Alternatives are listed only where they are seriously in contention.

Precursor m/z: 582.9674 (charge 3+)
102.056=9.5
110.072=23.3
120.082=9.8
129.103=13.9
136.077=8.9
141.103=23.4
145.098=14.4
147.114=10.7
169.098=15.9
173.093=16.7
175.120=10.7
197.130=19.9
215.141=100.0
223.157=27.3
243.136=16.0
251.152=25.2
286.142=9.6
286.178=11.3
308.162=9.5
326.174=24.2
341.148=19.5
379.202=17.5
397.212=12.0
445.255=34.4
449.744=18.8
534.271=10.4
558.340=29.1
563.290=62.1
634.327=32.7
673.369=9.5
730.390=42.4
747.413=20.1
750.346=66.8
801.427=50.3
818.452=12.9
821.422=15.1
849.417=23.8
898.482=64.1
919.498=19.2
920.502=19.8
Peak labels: y1 +R 175.120, y5 445.255, y6 +I 558.340, y7 +D 673.369, y8 +G 730.390, y9 +A 801.427, y10 +P 898.482, y10++ 449.744, b2 +HI 251.152, b5 +GPE 534.271, b7 +TD 750.346, b8 +V 849.417, a2 223.157, a8 821.422, internal-PA-CO 141.103, internal-PA 169.098, internal-VP 197.130, internal-GDI 286.142, internal-PAGD 341.148, internal-IGPE 397.212, Imm-E 102.056, Imm-H 110.072
Likeliest peptide: HIGPETDVPAGDIGVGGR
Certainty: 99%
Monoisotopic mass: 1745.8697 Da
Mass error: +6.1 ppm
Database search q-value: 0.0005
Observed mass: 1745.880 Da
Order not fixed by the main ion series: H1-I2, G3-E5, T6-D7, G14-G17

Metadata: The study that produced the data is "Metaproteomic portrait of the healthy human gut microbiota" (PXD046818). Recorded for this sample: organism: human gut metagenome; material: feces; clinical group: healthy. Peptides were generated by digestion with trypsin. MS/MS on orbitrap, fragmentation by HCD.